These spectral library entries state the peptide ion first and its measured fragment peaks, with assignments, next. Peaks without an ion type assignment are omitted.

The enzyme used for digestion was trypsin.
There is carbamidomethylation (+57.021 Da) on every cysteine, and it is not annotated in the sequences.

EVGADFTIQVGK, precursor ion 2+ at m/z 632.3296
201.123 80 a2
211.111 30 b2-H2O
244.095 40 internal-GAD
268.130 30 b3-H2O
303.202 49 y3
339.161 40 b4-H2O
343.198 20 internal-TIQ
357.166 20 b4
431.258 40 y4
454.193 30 b5-H2O
544.325 40 y5
645.378 100 y6
702.312 30 b7-H2O
792.479 30 y7
907.492 90 y8
978.500 30 y9
1035.561 100 y10
1042.516 20 b10-H2O
Certainty: 0.99

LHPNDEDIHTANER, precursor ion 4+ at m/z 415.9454
112.084 22 Imm-R-NH3
251.145 44 b2
364.175 66 y6++
420.725 44 y7++
478.235 78 y8++
489.238 89 y4
542.761 78 y9++
577.271 44 b5
590.274 100 y5
709.366 56 y6-H2O
727.358 44 y6
Certainty: 0.99